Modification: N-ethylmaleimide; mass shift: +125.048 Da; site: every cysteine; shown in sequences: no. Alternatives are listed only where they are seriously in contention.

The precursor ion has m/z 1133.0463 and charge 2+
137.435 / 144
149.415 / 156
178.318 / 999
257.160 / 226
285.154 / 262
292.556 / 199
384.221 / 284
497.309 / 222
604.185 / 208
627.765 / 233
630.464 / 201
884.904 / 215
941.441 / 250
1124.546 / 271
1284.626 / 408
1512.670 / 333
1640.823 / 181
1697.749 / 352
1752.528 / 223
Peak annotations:
y10: 1284.626
y11 +C: 1512.670
y13 +NA: 1697.749
y14(2+) +A: 884.904
y15(2+) +L: 941.441
b4: 285.154
b5 +V: 384.221
b6 +L: 497.309
a4: 257.160
precursor-17(2+): 1124.546
Assignment: AGGVVLANACGPCIGQWDRK, 0.90
Modifications: only the fixed ones
Molecular formula: C98H153N29O29S2
Error: -2.2 ppm
Backbone bonds with an ion: 6 of 19
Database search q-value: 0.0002
Precursor neutral mass: 2264.078 Da
Stretches of unproven order: A1-V4, N8-A9, G11-K20

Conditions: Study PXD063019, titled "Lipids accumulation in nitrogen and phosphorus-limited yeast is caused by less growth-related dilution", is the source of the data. The study covers Yarrowia lipolytica and Rhodotorula toruloides. Recorded for this sample: strain: IFO0880; material: cells; method: label-free data-dependent acquisition, Orbitrap Fusion Lumos. Proteins were proteolysed with trypsin. Spectra were acquired by HCD fragmentation.